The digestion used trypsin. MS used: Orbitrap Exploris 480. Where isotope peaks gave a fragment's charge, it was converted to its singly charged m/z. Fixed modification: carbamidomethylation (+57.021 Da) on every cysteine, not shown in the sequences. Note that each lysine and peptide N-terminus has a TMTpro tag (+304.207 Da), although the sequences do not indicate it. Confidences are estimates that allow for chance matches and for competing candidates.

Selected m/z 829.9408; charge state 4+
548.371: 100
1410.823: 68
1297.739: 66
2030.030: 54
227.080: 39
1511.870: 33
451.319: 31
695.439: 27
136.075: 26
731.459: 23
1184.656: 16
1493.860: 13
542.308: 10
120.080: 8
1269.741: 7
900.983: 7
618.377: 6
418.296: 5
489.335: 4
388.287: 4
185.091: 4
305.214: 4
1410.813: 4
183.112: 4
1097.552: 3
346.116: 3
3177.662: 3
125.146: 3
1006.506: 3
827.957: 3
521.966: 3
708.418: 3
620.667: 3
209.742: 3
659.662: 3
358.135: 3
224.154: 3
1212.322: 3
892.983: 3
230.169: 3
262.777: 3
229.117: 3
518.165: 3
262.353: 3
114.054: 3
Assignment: KACDTIITCQGGDYTTEVFPK
Chance of being right: 90%
Molecular formula: C127[13C]21H237N29[15N]6O45S2
Precursor error: +1.2 ppm
Bond coverage: 8 of 20
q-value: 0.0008
Termini: one end was not made by the enzyme
Fragment annotation: 451.319 y(1) +K; 548.371 y(2) +P; 695.439 y(3) +F; 542.308 b(4)++; 1184.656 b(5) +T; 1297.739 b(6) +I; 1410.823 b(7) +I; 1511.870 b(8) +T; 1493.860 b(8)-H2O; 1006.506 b(13)-NH3++; 1269.741 a(6); 229.117 internal-EV; 346.116 internal-CQG; 358.135 internal-QGGD; 120.080 F immonium; 136.075 Y immonium; 305.214 whole tag